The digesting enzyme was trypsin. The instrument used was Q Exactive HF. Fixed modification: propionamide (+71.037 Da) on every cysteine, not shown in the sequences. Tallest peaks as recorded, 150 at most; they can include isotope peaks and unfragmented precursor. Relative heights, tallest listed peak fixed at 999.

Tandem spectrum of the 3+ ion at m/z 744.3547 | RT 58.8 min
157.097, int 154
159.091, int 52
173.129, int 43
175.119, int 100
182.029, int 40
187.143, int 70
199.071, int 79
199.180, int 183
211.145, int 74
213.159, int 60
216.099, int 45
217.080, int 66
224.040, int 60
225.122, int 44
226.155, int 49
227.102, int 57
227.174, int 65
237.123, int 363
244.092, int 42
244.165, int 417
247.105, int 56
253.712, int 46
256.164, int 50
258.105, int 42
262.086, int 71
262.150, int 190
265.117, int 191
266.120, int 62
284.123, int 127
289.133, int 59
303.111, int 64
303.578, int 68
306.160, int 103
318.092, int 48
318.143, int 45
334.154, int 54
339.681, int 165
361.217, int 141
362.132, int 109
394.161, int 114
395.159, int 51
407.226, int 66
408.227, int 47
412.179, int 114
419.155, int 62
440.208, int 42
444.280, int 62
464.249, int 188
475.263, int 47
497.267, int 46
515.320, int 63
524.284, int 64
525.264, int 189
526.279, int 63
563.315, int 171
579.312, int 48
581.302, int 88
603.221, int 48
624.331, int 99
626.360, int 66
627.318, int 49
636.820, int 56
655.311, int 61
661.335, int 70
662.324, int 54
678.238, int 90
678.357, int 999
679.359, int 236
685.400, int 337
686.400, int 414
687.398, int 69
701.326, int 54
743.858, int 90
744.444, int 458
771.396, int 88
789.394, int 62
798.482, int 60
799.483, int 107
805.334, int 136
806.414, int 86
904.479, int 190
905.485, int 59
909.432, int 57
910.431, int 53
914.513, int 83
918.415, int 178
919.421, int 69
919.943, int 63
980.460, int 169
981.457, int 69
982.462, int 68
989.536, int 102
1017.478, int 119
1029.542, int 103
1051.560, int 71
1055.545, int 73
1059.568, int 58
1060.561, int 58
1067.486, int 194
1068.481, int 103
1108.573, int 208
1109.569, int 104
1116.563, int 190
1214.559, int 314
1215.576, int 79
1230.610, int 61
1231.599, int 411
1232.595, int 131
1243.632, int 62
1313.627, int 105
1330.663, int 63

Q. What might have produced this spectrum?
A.
1. TYEPGEQIVFSCQPGYVSR - 99%

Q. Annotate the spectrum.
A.
ion	m/z
y1	175.12
y2	262.15
y3	361.22
y4	524.28
y5	581.30
y6	678.36
y6(2+)	339.68
y7	806.41
y8	980.46
y9	1067.49
y10	1214.56
y11	1313.63
b2	265.12
b3	394.16
b7	805.33
b8	918.42
b9	1017.48
y6-17	661.34
y7-17	789.39
b2-18	247.11
a2	237.12
internal EPG	284.12
internal PGY	318.14
internal PGEQ	412.18
internal PGEQI	525.26
internal PGEQIV	624.33
b2 13C	266.12
y6 13C	679.36
b8 13C	919.42
y8 13C	981.46
y8 13C2	982.46
y9 13C	1068.48
Apparently also in the isolation window: ESYGFNNIVGYPK, 2+, precursor 744.36. Ions: b2 217.08, y2 244.17, y3 407.23, y4 464.25, y5 563.32, y9 1051.56, y10 1108.57